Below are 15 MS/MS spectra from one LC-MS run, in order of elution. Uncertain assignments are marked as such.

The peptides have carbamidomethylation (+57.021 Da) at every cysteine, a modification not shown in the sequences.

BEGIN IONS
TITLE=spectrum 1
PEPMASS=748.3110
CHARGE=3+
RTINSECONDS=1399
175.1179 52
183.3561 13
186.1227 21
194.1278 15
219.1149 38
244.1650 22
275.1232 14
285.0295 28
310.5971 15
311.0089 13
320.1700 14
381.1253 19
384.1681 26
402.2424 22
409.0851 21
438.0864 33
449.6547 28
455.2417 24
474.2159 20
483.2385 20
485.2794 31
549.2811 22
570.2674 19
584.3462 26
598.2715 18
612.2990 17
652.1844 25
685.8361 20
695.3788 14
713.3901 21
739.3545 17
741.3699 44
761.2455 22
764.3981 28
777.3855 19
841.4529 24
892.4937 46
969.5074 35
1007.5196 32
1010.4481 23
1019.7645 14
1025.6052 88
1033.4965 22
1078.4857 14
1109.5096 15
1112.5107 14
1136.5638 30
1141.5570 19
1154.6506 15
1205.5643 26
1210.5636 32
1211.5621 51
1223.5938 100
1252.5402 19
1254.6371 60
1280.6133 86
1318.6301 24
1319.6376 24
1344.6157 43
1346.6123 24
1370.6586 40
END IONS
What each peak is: nothing assigned
Best match: unknown
Neutral mass: 2241.911 Da

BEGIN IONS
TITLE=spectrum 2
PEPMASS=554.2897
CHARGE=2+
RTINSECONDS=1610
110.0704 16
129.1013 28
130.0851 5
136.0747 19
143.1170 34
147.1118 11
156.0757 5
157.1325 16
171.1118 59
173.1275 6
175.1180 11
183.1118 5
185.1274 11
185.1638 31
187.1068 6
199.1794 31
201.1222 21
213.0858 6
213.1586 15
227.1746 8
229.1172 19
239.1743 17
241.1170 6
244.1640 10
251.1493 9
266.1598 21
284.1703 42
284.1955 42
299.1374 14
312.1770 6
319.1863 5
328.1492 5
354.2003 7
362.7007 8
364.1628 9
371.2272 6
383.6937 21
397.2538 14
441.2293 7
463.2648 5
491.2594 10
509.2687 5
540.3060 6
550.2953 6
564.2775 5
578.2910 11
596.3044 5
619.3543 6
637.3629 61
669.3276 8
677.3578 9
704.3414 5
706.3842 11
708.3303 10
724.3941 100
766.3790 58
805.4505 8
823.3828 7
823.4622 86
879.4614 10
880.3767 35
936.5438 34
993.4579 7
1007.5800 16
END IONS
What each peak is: y1 at 175.1180; y2 at 312.1770; y5 at 669.3276; y6 at 766.3790; y6^2 at 383.6937; y7 at 879.4614; b2 at 229.1172; a2 at 201.1222; Imm-H at 110.0704
Best match: EVIPDIEHR
Match probability: 0.70
Neutral mass: 1106.565 Da
Likely interfering peptide: LLGDGSSLGCK/2 at m/z 553.78, with y1 at 147.1118; b2 at 227.1746; b3 at 284.1955; y3 at 364.1628; y5 at 564.2775; y7 at 708.3303; y9 at 880.3767; y10 at 993.4579

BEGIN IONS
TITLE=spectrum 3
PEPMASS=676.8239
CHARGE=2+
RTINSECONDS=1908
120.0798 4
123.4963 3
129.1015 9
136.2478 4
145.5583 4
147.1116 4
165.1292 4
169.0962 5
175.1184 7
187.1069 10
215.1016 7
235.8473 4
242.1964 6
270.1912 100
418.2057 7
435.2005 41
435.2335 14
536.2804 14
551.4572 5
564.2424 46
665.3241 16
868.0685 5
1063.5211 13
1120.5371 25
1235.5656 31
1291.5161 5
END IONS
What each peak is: nothing assigned
Best match: no peptide assigned
Neutral mass: 1351.633 Da

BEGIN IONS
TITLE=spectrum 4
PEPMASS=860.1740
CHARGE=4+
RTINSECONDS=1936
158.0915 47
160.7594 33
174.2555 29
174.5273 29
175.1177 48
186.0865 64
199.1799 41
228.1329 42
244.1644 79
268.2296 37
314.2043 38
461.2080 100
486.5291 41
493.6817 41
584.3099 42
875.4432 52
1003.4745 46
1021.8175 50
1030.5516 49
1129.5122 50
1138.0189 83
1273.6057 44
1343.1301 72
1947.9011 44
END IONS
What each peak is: y1 at 175.1177; y4 at 461.2080; y12 at 1273.6057; y17^2 at 1003.4745; y20^2 at 1138.0189; y24^2 at 1343.1301; b2 at 186.0865; y20-17^2 at 1129.5122; a2 at 158.0915; LN internal at 228.1329
Best match: NAAGVVIQPNAKPGDFRWQDLNGDGKIDGNDR
Match probability: 0.60
Neutral mass: 3436.667 Da

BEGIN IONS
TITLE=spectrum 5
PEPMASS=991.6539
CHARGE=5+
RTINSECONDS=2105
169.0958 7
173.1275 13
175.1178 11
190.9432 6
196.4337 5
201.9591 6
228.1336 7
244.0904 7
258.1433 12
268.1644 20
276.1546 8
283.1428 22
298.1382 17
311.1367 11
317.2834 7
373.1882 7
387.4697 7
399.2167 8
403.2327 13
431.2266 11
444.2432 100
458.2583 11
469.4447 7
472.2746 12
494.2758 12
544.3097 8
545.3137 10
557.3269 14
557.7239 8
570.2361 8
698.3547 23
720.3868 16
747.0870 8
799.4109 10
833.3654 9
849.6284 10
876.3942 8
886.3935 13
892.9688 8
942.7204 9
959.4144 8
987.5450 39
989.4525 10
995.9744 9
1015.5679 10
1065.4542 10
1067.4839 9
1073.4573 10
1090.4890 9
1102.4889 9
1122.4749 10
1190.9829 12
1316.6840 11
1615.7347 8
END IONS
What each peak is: nothing assigned
Best match: not identified
Neutral mass: 4953.233 Da

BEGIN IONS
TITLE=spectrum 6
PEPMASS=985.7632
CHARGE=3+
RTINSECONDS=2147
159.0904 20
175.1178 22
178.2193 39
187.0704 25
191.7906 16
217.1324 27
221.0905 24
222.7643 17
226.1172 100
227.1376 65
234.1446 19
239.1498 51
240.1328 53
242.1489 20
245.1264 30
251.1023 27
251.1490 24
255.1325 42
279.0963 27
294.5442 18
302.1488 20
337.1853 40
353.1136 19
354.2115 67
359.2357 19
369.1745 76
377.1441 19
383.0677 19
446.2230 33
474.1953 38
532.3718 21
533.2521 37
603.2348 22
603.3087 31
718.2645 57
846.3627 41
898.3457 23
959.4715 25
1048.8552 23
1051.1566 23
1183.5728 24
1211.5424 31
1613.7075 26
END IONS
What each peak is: nothing assigned
Best match: unidentified
Neutral mass: 2954.268 Da

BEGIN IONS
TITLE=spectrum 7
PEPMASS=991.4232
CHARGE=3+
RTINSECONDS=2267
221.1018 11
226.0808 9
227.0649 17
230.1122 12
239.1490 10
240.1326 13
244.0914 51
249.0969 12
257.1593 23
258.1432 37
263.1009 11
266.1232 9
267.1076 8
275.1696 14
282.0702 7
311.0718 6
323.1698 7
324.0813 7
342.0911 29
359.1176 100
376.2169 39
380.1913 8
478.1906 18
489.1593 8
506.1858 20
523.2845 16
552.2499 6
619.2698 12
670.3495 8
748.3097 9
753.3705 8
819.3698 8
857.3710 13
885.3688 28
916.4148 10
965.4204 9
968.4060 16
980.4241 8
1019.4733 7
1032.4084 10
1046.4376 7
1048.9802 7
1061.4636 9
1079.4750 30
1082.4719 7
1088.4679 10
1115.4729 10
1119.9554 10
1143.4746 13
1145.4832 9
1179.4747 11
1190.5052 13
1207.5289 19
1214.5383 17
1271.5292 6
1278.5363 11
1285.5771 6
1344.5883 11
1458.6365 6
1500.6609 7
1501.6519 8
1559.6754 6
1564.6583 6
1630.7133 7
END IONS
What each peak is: nothing assigned
Best match: unassigned
Neutral mass: 2971.248 Da

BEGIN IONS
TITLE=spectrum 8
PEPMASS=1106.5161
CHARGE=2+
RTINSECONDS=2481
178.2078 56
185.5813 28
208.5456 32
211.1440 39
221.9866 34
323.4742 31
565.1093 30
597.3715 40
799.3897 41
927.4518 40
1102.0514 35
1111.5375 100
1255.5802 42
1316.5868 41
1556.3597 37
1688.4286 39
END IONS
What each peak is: y7 at 799.3897; y9 at 927.4518; y11 at 1111.5375; y13 at 1255.5802
Best match: LGSNQFYFGSPSGATFFDAAK
Match probability: 0.60
Neutral mass: 2211.018 Da

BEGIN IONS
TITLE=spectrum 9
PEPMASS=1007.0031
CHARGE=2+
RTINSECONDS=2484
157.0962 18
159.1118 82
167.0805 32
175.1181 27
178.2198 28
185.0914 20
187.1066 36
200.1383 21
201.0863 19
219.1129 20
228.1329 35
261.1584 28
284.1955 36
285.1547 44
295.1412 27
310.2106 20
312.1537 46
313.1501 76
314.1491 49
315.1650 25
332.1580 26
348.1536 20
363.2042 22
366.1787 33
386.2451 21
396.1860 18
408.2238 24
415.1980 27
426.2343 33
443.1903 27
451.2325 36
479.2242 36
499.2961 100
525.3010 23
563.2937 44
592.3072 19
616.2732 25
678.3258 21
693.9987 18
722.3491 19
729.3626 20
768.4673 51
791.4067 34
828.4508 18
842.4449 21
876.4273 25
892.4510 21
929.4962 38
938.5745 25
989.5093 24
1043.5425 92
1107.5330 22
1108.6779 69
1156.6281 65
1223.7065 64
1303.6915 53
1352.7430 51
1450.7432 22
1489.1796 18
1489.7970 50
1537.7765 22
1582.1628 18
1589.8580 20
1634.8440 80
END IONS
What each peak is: y1 at 175.1181; y5 at 563.2937; y6 at 678.3258; y7 at 791.4067; y8 at 892.4510; y10 at 1107.5330; b2 at 187.1066; b3 at 315.1650; y5-64 at 499.2961; y8-64 at 828.4508; y9-64 at 929.4962; y10-64 at 1043.5425; y11-64 at 1156.6281; y12-64 at 1303.6915; y15-64 at 1634.8440; a2 at 159.1118
Best match: SVQPSFFINTTLDAGIM[+15.9949]R
Match probability: 0.90
Theoretical neutral mass: 2012.0037 Da | Neutral mass: 2011.992 Da

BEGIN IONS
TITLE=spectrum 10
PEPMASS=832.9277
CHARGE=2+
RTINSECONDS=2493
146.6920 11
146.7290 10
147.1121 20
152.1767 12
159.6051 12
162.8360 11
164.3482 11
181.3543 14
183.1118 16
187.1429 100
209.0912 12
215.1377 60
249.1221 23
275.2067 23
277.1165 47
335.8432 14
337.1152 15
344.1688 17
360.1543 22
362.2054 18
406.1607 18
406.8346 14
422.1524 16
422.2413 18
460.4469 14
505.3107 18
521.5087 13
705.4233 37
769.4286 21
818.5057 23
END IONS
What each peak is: y1 at 147.1121; y2 at 275.2067; y3 at 422.2413; y6 at 769.4286; b2 at 215.1377; b3 at 362.2054; y4-64 at 505.3107; y6-64 at 705.4233; y7-64 at 818.5057; a2 at 187.1429; FEE internal at 406.1607; EEY internal at 422.1524
Best match: TLFEEYISIFM[+15.9949]KK
Match probability: 0.80
Neutral mass: 1663.841 Da

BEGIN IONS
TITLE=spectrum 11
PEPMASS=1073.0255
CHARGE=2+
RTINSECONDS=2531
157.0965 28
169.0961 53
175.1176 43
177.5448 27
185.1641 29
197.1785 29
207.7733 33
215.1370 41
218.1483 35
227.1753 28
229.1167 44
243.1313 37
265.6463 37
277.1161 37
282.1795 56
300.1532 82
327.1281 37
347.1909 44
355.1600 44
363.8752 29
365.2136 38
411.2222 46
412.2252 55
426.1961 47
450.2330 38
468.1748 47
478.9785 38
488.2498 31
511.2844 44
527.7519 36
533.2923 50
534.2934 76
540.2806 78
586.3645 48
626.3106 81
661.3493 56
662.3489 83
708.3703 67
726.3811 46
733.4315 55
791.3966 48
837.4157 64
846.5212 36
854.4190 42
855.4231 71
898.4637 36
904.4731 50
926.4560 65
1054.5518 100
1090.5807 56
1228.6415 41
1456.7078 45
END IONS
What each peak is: y1 at 175.1176; y5 at 586.3645; y6 at 733.4315; y7 at 846.5212; y9 at 1090.5807; y12 at 1456.7078; b2 at 243.1313; b3 at 300.1532; a2 at 215.1370
Best match: ELGIEFDNHDEIFGIIQR
Match probability: 0.90
Theoretical neutral mass: 2144.0538 Da | Neutral mass: 2144.036 Da

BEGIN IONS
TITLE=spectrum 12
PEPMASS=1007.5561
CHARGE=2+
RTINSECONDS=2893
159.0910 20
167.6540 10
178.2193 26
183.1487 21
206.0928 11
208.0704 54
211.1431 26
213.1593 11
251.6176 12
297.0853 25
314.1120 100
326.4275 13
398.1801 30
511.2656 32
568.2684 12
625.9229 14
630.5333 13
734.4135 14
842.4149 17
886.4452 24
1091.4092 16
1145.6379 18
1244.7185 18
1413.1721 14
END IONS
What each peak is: nothing assigned
Best match: no confident match
Neutral mass: 2013.098 Da

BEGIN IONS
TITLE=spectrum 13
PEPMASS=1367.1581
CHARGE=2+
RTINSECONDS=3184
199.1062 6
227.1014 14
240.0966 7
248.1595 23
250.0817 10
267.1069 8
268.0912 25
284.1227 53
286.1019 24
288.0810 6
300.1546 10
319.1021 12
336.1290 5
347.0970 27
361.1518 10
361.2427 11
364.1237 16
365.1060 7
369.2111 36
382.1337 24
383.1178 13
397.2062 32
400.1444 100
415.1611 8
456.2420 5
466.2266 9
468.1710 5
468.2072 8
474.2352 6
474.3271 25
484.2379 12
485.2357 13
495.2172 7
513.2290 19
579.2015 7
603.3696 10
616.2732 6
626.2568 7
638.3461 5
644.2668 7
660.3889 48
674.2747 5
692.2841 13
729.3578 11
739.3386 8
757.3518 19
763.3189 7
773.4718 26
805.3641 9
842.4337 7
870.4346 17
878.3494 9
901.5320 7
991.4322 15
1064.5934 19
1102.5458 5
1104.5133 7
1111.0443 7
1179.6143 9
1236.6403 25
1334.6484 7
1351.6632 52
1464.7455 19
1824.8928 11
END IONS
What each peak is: nothing assigned
Best match: no peptide assigned
Neutral mass: 2732.302 Da

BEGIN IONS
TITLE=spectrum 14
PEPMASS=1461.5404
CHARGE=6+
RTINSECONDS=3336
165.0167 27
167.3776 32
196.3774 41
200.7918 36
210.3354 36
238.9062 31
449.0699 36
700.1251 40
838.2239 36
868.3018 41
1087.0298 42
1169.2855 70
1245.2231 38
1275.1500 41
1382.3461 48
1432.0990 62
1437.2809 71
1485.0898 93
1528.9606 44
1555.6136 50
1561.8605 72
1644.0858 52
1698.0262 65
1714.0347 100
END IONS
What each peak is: nothing assigned
Best match: unknown
Neutral mass: 8763.199 Da

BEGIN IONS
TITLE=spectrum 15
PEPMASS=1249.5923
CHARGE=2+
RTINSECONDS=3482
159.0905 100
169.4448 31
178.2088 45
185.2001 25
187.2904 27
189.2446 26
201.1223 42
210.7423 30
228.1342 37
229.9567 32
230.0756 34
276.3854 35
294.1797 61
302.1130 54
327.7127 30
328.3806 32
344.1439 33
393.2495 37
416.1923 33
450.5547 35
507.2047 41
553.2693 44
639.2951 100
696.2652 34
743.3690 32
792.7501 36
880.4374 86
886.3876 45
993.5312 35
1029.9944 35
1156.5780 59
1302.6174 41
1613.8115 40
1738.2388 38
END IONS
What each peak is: y2 at 294.1797; y5 at 639.2951; y7 at 880.4374; y9 at 1156.5780; b7 at 886.3876; a2 at 201.1223; LDD internal at 344.1439; DDIY internal at 507.2047; Imm-W at 159.0905
Best match: DLWDENILDDIYILQSEEFK
Match probability: 0.90
Theoretical neutral mass: 2497.1901 Da | Neutral mass: 2497.170 Da

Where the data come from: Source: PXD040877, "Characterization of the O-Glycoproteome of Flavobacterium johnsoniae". The sample is from Flavobacterium johnsoniae UW101. Conditions of this sample: strain: UW101; material: soluble fraction; extract: SDS-PAGE gel bands, trypsin digest. The peptides result from digestion with trypsin. Measurements were performed with Orbitrap Fusion Lumos as the instrument.